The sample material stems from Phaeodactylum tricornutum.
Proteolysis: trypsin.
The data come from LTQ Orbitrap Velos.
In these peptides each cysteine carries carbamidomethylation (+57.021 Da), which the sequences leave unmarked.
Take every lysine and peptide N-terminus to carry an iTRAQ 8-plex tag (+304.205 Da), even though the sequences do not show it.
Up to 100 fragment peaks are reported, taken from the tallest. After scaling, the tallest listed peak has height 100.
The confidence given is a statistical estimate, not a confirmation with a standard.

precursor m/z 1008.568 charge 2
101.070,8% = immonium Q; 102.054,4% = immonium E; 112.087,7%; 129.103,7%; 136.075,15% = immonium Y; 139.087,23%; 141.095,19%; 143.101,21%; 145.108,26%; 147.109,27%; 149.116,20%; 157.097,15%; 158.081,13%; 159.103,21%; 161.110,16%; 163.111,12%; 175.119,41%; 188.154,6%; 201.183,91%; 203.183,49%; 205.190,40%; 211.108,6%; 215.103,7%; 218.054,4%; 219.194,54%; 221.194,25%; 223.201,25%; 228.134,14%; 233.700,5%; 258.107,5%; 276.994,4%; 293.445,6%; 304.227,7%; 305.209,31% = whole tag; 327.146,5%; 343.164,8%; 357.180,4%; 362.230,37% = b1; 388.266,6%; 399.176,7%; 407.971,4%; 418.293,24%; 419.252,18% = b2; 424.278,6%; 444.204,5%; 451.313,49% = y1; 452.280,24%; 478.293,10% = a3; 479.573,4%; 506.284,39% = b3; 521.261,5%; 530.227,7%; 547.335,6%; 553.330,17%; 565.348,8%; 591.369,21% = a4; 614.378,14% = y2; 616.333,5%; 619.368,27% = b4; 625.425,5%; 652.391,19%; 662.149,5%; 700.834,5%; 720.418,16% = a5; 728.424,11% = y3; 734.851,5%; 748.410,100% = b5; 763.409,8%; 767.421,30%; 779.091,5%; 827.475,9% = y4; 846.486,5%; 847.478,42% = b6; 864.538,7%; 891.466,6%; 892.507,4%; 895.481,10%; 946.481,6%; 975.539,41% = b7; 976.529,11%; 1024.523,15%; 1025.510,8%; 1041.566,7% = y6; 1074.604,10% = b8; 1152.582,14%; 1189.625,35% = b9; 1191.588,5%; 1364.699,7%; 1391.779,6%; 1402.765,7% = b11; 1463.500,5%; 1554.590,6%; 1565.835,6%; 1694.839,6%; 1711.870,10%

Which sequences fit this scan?
GGSLEVQVDVNYK, probability 0.99

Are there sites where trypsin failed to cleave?
No site was missed.

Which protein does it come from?
Rieske domain-containing protein (PTTT1_LOCUS2448, A0A8J9X0V7), residues 108 to 120.

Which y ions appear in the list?
y1, y2, y3, y4 and y6.

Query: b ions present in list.
b1, b2, b3, b4, b5, b6, b7, b8, b9 and b11.